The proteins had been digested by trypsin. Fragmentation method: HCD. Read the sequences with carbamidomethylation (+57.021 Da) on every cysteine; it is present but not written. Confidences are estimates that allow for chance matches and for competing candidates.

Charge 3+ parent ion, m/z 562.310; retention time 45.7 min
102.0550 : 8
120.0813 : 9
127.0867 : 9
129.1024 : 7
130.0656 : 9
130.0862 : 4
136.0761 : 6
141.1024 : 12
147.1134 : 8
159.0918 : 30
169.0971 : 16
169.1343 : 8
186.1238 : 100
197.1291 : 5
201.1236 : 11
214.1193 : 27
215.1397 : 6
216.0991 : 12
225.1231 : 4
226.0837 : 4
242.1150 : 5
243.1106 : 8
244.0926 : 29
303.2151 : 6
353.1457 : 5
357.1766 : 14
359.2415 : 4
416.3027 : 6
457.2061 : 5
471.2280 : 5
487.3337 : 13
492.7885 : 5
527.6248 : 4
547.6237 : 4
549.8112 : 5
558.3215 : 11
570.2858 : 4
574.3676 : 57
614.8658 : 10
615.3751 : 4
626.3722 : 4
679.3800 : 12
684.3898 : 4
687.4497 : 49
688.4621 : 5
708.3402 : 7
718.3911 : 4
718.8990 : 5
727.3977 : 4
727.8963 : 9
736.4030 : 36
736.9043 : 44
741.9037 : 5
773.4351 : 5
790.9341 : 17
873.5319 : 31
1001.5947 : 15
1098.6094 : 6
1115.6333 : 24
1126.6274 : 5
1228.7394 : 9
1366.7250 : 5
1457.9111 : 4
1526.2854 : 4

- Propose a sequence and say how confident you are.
  NVNELNQWLSALRK 0.99

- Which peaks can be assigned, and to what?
  imm E 102.0550
y1-H2O 129.1024
y1-NH3 130.0862
y1 147.1134
imm W 159.0918
a2 186.1238
internal-LS 201.1236
b2 214.1193
internal-NE-CO 216.0991
internal-NE-H2O 226.0837
internal-NQ 243.1106
internal-NE 244.0926
y2 303.2151
internal-NEL 357.1766
y3 416.3027
b4 457.2061
y4 487.3337
y8-NH3++ 492.7885
y9-NH3++ 549.8112
y9++ 558.3215
b5 570.2858
y5 574.3676
y10++ 614.8658
y11++ 679.3800
y6 687.4497
y12-H2O++ 727.3977
y12-NH3++ 727.8963
y12++ 736.4030
y12++ isotope 736.9043
y7 873.5319
y8 1001.5947
y9-NH3 1098.6094
y9 1115.6333
y10 1228.7394